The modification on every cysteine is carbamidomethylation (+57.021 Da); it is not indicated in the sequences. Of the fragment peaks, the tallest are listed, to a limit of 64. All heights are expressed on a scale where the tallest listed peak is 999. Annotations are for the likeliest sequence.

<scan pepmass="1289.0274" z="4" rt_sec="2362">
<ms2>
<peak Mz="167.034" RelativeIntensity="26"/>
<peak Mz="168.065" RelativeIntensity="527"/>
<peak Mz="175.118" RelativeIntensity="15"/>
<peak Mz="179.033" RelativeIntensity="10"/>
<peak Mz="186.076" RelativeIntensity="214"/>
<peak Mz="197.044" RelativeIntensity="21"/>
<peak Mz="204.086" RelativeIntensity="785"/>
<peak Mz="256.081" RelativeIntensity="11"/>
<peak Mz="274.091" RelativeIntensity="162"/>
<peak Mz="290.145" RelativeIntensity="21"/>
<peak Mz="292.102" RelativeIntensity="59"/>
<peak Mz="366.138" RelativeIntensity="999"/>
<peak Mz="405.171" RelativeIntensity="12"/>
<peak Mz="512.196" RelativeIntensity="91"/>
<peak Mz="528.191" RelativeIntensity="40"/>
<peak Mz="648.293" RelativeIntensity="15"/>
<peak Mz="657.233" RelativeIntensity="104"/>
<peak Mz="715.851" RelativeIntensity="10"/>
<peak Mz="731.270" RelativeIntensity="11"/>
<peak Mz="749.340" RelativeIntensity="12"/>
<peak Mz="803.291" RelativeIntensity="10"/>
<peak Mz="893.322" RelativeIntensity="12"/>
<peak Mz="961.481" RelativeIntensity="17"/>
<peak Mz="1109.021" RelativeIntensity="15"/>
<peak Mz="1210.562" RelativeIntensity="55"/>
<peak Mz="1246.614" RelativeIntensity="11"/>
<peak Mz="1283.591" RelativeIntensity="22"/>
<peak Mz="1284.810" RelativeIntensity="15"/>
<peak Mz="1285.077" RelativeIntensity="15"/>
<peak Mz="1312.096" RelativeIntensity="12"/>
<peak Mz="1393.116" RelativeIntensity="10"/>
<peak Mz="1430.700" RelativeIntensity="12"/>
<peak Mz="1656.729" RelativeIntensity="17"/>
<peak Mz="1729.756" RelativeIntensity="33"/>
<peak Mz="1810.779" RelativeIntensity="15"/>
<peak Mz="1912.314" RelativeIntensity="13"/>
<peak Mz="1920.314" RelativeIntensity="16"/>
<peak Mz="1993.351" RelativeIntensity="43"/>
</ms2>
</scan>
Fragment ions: 168.065 [HexNAc-2H2O] | 175.118 [y1] | 186.076 [HexNAc-H2O] | 204.086 [HexNAc] | 274.091 [NeuAc-H2O] | 290.145 [y2] | 292.102 [NeuAc] | 366.138 [HexHexNAc] | 405.171 [y3] | 512.196 [HexHexNAcFuc] | 528.191 [Hex2HexNAc] | 648.293 [y6] | 657.233 [HexHexNAcNeuAc] | 749.340 [y7] | 1109.021 [Y0^2] | 1210.562 [Y1^2] | 1283.591 [Y1+Fuc^2] | 1312.096 [Y2^2] | 1393.116 [Y3^2]
Potential peptides:
1. SLGSGGSVSQLFSNFTGSVDDR carrying about 2936 Da of N-glycan of unsettled composition 0.90

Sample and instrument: The enzyme used for digestion was trypsin. Acquired with HCD fragmentation.